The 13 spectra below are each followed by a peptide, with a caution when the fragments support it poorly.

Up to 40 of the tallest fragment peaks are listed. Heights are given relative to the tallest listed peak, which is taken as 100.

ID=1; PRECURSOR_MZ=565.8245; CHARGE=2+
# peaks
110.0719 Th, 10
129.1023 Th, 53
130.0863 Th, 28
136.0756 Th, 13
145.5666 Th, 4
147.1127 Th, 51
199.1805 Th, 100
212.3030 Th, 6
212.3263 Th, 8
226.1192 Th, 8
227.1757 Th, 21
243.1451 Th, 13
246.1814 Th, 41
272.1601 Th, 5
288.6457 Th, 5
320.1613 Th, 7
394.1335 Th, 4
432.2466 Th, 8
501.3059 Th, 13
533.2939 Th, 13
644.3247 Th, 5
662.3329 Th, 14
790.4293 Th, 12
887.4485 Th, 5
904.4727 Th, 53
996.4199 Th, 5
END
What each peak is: y1-H2O at 129.1023 | y1-NH3 at 130.0863 | y1 at 147.1127 | a2 at 199.1805 | b2 at 227.1757 | internal NK at 243.1451 | y2 at 246.1814 | y4 at 432.2466 | y5 at 533.2939 | y6-H2O at 644.3247 | y6 at 662.3329 | y7 at 790.4293 | y8-NH3 at 887.4485 | y8 at 904.4727
Best hit: LINKETGEVK [confident, 99%]
Precursor mass error: +0.1 ppm
Matched intensity: 83%
Measured neutral mass: 1129.634 Da

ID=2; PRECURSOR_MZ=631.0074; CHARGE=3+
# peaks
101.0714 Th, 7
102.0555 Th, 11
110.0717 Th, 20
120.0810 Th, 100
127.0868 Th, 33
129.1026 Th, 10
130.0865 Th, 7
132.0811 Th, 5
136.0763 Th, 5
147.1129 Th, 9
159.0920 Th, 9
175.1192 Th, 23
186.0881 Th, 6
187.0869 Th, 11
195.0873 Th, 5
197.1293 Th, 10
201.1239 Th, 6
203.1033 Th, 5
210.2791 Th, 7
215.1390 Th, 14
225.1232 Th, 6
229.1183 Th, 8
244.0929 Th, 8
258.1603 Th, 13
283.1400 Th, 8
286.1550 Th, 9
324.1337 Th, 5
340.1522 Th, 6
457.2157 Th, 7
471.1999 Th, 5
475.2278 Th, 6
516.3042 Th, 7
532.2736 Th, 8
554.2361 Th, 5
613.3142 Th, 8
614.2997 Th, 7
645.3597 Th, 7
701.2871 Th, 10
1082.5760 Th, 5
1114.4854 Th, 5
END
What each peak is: imm(Q) at 101.0714 | imm(H) at 110.0717 | y1-H2O at 129.1026 | y1-NH3 at 130.0865 | y1 at 147.1129 | imm(W) at 159.0920 | y4-NH3++ at 201.1239 | a2 at 258.1603 | b2 at 286.1550 | y10 at 1082.5760
Best hit: VWPGQGAIDLDAHLSALK [tentative, 60%]
Measured neutral mass: 1890.000 Da

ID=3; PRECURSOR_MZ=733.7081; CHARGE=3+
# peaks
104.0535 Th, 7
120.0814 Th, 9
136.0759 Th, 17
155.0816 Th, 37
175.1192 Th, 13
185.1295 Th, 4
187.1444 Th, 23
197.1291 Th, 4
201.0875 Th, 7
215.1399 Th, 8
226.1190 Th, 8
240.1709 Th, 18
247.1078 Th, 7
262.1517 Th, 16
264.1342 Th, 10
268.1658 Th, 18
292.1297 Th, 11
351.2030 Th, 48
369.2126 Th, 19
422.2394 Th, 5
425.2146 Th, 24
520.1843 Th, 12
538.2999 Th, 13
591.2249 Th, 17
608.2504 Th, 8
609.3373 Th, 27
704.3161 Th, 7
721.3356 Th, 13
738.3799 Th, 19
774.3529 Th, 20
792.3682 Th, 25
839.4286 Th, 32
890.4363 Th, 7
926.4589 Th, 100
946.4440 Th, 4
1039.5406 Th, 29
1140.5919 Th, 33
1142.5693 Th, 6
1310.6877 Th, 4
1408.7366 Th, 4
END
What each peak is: imm(M) at 104.0535 | imm(Y) at 136.0759 | internal PG at 155.0816 | y1 at 175.1192 | internal AI at 185.1295 | internal IT-CO at 187.1444 | internal IT-H2O at 197.1291 | internal EA at 201.0875 | internal IT at 215.1399 | internal APG at 226.1190 | y2 at 262.1517 | a2 at 264.1342 | internal PGI at 268.1658 | b2 at 292.1297 | internal PGIT at 369.2126 | y3 at 425.2146 | b5-NH3 at 520.1843 | y4 at 538.2999 | b6-NH3 at 591.2249 | b6 at 608.2504 | y5 at 609.3373 | b7 at 721.3356 | y6 at 738.3799 | b8 at 792.3682 | y7 at 839.4286 | y8 at 926.4589 | b10 at 946.4440 | y9 at 1039.5406 | y10 at 1140.5919 | b12-H2O at 1142.5693 | y12 at 1310.6877
Best hit: QYMGGAIAPGITISTEALYSR [confident, 99%]
Precursor mass error: -0.8 ppm
Matched intensity: 82%
Measured neutral mass: 2198.102 Da

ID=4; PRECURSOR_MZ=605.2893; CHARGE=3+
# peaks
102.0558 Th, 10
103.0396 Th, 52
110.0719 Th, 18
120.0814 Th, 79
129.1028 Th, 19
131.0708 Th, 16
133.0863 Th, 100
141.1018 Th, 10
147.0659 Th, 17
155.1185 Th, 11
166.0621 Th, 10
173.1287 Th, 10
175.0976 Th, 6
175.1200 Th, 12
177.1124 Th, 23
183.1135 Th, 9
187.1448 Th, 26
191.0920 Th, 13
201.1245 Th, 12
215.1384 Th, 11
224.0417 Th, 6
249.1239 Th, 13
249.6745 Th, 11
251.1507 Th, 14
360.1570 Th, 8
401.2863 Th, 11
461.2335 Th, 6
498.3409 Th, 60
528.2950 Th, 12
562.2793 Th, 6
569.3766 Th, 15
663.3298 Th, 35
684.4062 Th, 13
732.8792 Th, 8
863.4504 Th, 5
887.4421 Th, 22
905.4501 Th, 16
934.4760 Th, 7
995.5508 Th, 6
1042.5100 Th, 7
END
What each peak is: a1 at 102.0558 | imm(F) at 120.0814 | y1-H2O at 129.1028 | y2-NH3 at 201.1245 | y4 at 461.2335 | y5 at 562.2793 | y6 at 663.3298 | y8 at 863.4504 | y9 at 934.4760
Best hit: EMTFEEIASITTENAK [fairly confident, 90%]
Precursor mass error: +0.5 ppm
Matched intensity: 24%
Measured neutral mass: 1812.846 Da

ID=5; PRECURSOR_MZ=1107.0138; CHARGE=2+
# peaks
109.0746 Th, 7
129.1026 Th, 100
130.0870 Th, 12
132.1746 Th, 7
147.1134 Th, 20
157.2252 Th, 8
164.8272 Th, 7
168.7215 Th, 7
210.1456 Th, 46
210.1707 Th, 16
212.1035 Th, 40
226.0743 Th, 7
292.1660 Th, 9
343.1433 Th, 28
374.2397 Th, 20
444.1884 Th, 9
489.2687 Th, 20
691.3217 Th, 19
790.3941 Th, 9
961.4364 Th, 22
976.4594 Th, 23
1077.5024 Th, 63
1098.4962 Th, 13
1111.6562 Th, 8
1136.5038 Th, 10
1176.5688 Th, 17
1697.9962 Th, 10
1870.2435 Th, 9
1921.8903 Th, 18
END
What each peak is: y1-H2O at 129.1026 | y1-NH3 at 130.0870 | y1 at 147.1134 | internal PN at 212.1035 | b2 at 292.1660 | internal PNM at 343.1433 | y3 at 374.2397 | internal PNMT at 444.1884 | y4 at 489.2687 | y6 at 691.3217 | y7 at 790.3941 | y17++ at 961.4364 | y9 at 976.4594 | y10 at 1077.5024 | parent-NH3++ at 1098.4962 | b9 at 1136.5038 | y11 at 1176.5688 | y17 at 1921.8903
Best hit: YKPNMTC[+71.0371]QVTGEVSDDNLK [fairly confident, 90%]
Measured neutral mass: 2212.013 Da

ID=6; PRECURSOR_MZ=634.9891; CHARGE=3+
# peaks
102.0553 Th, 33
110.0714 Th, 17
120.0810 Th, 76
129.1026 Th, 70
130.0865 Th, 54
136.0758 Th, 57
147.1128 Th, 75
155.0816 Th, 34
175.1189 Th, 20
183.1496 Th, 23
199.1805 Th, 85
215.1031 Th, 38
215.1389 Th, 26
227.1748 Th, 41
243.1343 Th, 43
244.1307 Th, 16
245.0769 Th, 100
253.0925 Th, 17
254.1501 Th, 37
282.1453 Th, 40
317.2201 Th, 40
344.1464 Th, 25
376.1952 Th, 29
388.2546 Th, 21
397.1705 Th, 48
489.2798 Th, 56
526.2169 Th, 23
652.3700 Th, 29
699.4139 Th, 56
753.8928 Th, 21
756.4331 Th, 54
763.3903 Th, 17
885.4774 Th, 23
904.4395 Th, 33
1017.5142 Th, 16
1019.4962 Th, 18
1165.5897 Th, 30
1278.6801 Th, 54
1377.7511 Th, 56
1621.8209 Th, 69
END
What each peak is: imm(E) at 102.0553 | y1-H2O at 129.1026 | y1-NH3 at 130.0865 | imm(Y) at 136.0758 | y1 at 147.1128 | a2 at 155.0816 | internal VD at 215.1031 | internal DE at 245.0769 | a3 at 254.1501 | b3 at 282.1453 | y3 at 317.2201 | internal VDE at 344.1464 | y4 at 388.2546 | b4 at 397.1705 | b5 at 526.2169 | y6 at 652.3700 | y13++ at 753.8928 | y7-NH3 at 763.3903 | y10 at 1165.5897 | y11 at 1278.6801 | y12 at 1377.7511 | y14 at 1621.8209
Best hit: [Gln->pyro-Glu]-QAVDEVLRNDQYTAGIK [confident, 99%]
Precursor mass error: -1.5 ppm
Matched intensity: 60%
Measured neutral mass: 1901.945 Da

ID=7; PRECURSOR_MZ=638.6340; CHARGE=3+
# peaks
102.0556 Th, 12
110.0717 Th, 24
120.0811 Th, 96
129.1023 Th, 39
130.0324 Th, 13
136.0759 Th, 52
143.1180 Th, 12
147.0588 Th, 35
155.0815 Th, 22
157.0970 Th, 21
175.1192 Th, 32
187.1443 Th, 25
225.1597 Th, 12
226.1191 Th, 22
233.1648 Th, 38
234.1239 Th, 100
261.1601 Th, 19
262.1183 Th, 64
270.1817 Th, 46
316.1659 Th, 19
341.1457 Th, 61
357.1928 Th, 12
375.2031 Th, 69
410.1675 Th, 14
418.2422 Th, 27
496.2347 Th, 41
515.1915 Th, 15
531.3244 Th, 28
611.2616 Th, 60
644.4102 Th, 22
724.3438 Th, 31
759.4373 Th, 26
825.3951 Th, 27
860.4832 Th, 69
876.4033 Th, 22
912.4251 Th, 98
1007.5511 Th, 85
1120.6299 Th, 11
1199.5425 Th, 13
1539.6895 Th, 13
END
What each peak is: imm(F) at 120.0811 | internal PG at 155.0815 | y1 at 175.1192 | internal PGA at 226.1191 | internal FL-CO at 233.1648 | a2 at 234.1239 | internal FL at 261.1601 | b2 at 262.1183 | internal PGAD at 341.1457 | b3-H2O at 357.1928 | b3 at 375.2031 | y3 at 496.2347 | internal PGADC[+71.0371] at 515.1915 | y4 at 611.2616 | y5 at 724.3438 | y6 at 825.3951 | y7 at 912.4251 | y13 at 1539.6895
Best hit: NFLPGADC[+71.0371]LSTIDC[+71.0371]FR [fairly confident, 90%]
Measured neutral mass: 1912.880 Da

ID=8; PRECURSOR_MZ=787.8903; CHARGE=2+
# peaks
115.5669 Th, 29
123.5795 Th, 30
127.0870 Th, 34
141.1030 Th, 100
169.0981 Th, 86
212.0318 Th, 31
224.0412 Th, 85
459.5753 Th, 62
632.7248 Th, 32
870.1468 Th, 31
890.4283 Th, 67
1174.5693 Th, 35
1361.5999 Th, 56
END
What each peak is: y7 at 890.4283 | y10 at 1174.5693
Best hit: LAESGVQAVWC[+71.0371]NAR [tentative, 60%]
Measured neutral mass: 1573.766 Da

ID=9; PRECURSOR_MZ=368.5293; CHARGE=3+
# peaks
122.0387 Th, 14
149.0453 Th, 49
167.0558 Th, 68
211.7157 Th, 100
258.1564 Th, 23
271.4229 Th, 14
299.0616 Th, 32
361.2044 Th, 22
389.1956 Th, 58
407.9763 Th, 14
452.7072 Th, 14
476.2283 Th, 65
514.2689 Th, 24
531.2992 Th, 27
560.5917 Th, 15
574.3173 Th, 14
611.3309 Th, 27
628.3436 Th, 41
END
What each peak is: b2 at 258.1564 | a3 at 361.2044 | b3 at 389.1956 | b4 at 476.2283 | y4-NH3 at 514.2689 | y4 at 531.2992 | y5-NH3 at 611.3309
Best hit: RTMSPNNRK [confident, 99%]
Precursor mass error: -0.4 ppm
Matched intensity: 40%
Measured neutral mass: 1102.566 Da

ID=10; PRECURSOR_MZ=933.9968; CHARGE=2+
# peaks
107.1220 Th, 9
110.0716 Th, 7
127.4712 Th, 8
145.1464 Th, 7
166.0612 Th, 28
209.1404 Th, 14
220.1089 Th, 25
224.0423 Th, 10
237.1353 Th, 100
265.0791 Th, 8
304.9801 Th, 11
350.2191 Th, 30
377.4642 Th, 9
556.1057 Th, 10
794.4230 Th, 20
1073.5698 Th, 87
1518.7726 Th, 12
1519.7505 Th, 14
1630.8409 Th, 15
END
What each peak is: imm(H) at 110.0716 | a2 at 209.1404 | b2 at 237.1353 | b3 at 350.2191 | b8 at 794.4230 | y10 at 1073.5698 | y16 at 1630.8409
Best hit: VHISNSGVPSAVIGIC[+71.0371]SR [tentative, 60%]
Measured neutral mass: 1865.979 Da

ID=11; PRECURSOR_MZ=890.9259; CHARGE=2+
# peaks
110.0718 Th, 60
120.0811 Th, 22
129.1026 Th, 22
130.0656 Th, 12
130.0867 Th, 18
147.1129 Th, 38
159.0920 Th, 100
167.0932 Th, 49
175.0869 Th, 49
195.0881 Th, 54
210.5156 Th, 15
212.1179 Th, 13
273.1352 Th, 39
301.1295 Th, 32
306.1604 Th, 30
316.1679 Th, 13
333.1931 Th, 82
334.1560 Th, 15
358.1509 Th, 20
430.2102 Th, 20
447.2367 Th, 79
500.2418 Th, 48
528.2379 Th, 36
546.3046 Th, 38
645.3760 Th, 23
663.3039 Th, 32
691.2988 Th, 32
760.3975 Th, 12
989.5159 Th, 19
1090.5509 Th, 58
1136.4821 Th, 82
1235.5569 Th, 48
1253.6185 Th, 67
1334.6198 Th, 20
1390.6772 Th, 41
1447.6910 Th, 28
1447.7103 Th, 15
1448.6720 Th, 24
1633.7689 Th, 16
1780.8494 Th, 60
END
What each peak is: imm(H) at 110.0718 | imm(F) at 120.0811 | y1-H2O at 129.1026 | y1-NH3 at 130.0867 | y1 at 147.1129 | imm(W) at 159.0920 | internal GH-CO at 167.0932 | internal GH at 195.0881 | internal HY-CO at 273.1352 | internal HY at 301.1295 | a2 at 306.1604 | y2-NH3 at 316.1679 | y2 at 333.1931 | b2 at 334.1560 | internal GHY at 358.1509 | y3-NH3 at 430.2102 | y3 at 447.2367 | a4 at 500.2418 | b4 at 528.2379 | y4 at 546.3046 | y5 at 645.3760 | a5 at 663.3039 | b5 at 691.2988 | y6 at 760.3975 | y8 at 989.5159 | y9 at 1090.5509 | b9 at 1136.4821 | b10 at 1235.5569 | y10 at 1253.6185 | b11 at 1334.6198 | y11 at 1390.6772 | y12 at 1447.6910 | b12 at 1448.6720 | y13 at 1633.7689 | parent at 1780.8494
Best hit: FWGHYTTQDVVNWK [confident, 99%]
Precursor mass error: +0.2 ppm
Matched intensity: 93%
Measured neutral mass: 1779.837 Da

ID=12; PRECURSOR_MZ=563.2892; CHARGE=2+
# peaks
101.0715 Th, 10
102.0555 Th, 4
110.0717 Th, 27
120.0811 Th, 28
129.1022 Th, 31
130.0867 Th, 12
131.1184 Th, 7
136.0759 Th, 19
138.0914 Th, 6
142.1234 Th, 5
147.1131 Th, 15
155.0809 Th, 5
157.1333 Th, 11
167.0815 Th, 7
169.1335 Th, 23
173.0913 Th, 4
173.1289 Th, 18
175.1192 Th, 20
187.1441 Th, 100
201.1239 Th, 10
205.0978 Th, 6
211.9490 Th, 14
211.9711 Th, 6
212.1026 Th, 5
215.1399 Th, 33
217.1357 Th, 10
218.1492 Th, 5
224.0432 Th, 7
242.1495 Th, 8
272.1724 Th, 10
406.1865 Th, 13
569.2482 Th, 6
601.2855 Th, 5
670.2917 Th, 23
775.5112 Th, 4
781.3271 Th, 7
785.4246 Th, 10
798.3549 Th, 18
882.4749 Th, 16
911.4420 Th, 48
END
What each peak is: imm(Q) at 101.0715 | imm(Y) at 136.0759 | y1 at 175.1192 | a2 at 187.1441 | b2 at 215.1399 | internal LQ at 242.1495 | y3 at 406.1865 | y4 at 569.2482 | y5 at 670.2917 | y6-NH3 at 781.3271 | y6 at 798.3549 | y7 at 911.4420
Best hit: TILQTYGC[+71.0371]R [fairly confident, 90%]
Measured neutral mass: 1124.564 Da

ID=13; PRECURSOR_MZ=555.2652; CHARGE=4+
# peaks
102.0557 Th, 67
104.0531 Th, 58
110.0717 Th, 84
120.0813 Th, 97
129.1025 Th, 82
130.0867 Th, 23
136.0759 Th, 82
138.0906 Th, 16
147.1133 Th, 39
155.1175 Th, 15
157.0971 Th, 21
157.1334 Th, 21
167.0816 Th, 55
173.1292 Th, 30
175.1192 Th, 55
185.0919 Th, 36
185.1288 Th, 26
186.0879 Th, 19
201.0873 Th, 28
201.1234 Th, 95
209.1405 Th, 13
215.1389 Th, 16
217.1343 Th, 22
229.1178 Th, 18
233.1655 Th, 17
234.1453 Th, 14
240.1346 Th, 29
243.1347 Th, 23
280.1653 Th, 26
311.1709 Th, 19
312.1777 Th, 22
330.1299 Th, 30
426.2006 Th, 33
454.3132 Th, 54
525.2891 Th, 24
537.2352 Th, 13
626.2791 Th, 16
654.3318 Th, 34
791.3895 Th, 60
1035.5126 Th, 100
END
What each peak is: imm(E) at 102.0557 | imm(M) at 104.0531 | imm(H) at 110.0717 | imm(F) at 120.0813 | internal PS-CO at 157.0971 | internal PS-H2O at 167.0816 | internal SL-CO at 173.1292 | y1 at 175.1192 | internal PS at 185.0919 | internal EA at 201.0873 | internal SL at 201.1234 | b2 at 240.1346 | b3 at 311.1709 | y2 at 312.1777 | b4 at 426.2006 | y4 at 525.2891 | b5-H2O at 537.2352 | b6 at 626.2791 | y5 at 654.3318 | y6 at 791.3895 | y8 at 1035.5126
Best hit: [Gln->pyro-Glu]-QKADEAMEPSLPFHENVHR [confident, 99%]
Precursor mass error: +2.0 ppm
Matched intensity: 64%
Measured neutral mass: 2217.032 Da

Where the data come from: The specimen is from Bacillus subtilis subsp. subtilis str. 168. enzyme=trypsin. Mass spectrometer used: Q Exactive.